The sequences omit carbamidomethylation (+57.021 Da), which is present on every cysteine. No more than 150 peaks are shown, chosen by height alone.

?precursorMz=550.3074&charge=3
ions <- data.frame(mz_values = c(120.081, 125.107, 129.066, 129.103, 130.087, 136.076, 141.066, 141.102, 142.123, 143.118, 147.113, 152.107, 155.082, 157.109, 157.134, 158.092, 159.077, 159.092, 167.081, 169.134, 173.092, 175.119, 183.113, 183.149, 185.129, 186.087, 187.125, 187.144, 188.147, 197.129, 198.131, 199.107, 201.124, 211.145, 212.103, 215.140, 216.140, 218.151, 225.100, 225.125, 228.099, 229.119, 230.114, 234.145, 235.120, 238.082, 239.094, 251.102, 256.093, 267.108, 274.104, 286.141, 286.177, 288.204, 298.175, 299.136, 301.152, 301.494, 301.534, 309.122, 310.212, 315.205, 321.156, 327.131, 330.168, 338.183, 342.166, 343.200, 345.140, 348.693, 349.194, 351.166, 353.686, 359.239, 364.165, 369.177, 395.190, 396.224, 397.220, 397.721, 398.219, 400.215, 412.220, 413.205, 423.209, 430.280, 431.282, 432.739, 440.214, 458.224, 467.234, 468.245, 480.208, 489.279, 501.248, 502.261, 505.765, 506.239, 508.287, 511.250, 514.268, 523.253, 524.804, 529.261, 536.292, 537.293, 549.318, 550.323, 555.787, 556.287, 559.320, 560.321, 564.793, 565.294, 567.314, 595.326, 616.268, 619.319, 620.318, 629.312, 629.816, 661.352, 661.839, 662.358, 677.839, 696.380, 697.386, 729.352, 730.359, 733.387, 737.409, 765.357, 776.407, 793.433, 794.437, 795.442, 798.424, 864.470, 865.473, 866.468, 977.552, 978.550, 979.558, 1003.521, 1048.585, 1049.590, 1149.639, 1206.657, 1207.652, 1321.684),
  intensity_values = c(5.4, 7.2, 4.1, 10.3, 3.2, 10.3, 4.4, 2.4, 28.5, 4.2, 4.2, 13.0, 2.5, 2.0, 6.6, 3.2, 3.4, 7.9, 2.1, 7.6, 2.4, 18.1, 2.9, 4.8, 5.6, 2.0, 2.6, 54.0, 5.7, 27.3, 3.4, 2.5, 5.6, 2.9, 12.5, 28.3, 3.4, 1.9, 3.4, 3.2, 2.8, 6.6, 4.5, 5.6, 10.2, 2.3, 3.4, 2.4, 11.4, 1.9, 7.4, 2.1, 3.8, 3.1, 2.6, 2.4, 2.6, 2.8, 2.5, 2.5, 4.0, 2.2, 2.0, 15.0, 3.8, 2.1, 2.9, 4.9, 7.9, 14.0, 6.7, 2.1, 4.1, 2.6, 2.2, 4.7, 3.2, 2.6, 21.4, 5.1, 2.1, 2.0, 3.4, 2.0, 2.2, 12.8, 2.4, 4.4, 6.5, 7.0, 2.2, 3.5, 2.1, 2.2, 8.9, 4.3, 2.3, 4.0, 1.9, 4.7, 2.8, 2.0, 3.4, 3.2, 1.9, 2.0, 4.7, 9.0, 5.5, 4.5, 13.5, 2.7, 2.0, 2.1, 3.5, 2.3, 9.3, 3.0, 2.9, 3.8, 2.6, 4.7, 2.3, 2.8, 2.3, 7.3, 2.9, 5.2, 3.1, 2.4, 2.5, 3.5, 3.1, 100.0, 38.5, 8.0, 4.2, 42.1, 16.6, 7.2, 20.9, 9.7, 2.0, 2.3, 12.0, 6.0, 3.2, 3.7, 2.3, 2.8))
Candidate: LTLDGTALAPHEAAIR
Conf.: 99%
Matched intensity: 64%
Observed mass: 1647.900 Da
Ion assignments: y1 +R = 175.119, y2 +I = 288.204, y3 +A = 359.239, y4 +A = 430.280, y5 +E = 559.320, y6 +H = 696.380, y6^2 = 348.693, y7 +P = 793.433, y7^2 = 397.220, y8 +A = 864.470, y8^2 = 432.739, y9 +L = 977.552, y9^2 = 489.279, y10 +A = 1048.585, y10^2 = 524.804, y11 +T = 1149.639, y12 +G = 1206.657, y13 +D = 1321.684, y13^2 = 661.352, b2 +LT = 215.140, y1-H2O = 157.109, y1-NH3 = 158.092, y7-NH3 = 776.407, y12-NH3^2 = 595.326, b2-H2O = 197.129, b3-H2O = 310.212, a2 = 187.144, internal GT-H2O = 141.066, internal TA-H2O = 155.082, internal AL-CO = 157.134, internal GT = 159.077, internal TA = 173.092, internal AL = 185.129, internal LD-CO = 201.124, internal GTA-H2O = 212.103, internal LD = 229.119, internal GTA = 230.114, internal PH = 235.120, internal DGT-H2O = 256.093, internal HE = 267.108, internal DGT = 274.104, internal LDG = 286.141, internal TAL = 286.177, internal TLD = 330.168, internal GTAL = 343.200, internal DGTA = 345.140, internal PHE = 364.165, internal PHEAA = 506.239, internal PHEAAI = 619.319, a2 isotope = 188.147, b2-H2O isotope = 198.131, y6^2 isotope = 349.194, y7^2 isotope = 397.721, y4 isotope = 431.282, y5 isotope = 560.321, y6 isotope = 697.386, y7 isotope = 794.437, y7 2nd isotope = 795.442, y8 isotope = 865.473, y9 isotope = 978.550, y9 2nd isotope = 979.558, y10 isotope = 1049.590, y12 isotope = 1207.652

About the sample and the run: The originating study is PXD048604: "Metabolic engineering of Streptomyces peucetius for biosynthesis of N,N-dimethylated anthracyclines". Sample source (organism): Streptomyces peucetius subsp. caesius. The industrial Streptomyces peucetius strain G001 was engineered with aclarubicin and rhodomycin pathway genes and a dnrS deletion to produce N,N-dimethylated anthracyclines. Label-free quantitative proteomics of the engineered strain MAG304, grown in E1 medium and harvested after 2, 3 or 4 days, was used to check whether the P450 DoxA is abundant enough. Proteins were digested with trypsin. Run on Q Exactive HF, fragmented with HCD.